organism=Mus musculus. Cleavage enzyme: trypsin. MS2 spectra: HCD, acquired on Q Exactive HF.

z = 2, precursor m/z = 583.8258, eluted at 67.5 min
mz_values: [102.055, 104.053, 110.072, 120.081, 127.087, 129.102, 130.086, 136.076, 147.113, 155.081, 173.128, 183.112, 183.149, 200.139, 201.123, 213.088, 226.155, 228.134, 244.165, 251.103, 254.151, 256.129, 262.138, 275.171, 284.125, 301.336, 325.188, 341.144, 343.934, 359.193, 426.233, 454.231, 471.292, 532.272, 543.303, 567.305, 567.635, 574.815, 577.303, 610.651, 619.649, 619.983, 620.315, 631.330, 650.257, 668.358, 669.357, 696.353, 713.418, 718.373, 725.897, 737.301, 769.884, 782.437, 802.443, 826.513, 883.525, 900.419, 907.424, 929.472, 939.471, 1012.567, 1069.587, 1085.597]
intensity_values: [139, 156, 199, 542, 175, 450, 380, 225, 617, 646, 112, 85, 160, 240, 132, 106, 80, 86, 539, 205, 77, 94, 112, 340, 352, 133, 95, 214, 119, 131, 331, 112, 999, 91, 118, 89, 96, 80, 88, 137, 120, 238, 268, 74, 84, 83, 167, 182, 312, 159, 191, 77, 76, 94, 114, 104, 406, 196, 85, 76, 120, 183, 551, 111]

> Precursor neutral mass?
Applying (m/z − 1.00728) × 2 yields 1165.637 Da.

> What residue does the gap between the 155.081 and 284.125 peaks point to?
A residue mass of 129.043, that of glutamate (E), matches the observed gap of 129.044.

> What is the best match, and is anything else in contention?
PGEGLELPVGAK
Estimated confidence: 99%

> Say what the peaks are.
mz,ion
147.113,y1
275.171,y3
471.292,y5
713.418,y7
883.525,y9
1012.567,y10
1069.587,y11
155.081,b2
284.125,b3
341.144,b4
454.231,b5
696.353,b7
129.102,y1-H2O
130.086,y1-NH3
200.139,y2-H2O
201.123,y2-NH3
127.087,a2
256.129,a3
426.233,a5
668.358,a7
574.815,precursor-H2O^2
228.134,int VGA
254.151,int PVG
325.188,int PVGA
102.055,immonium E

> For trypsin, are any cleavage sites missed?
Count: 0.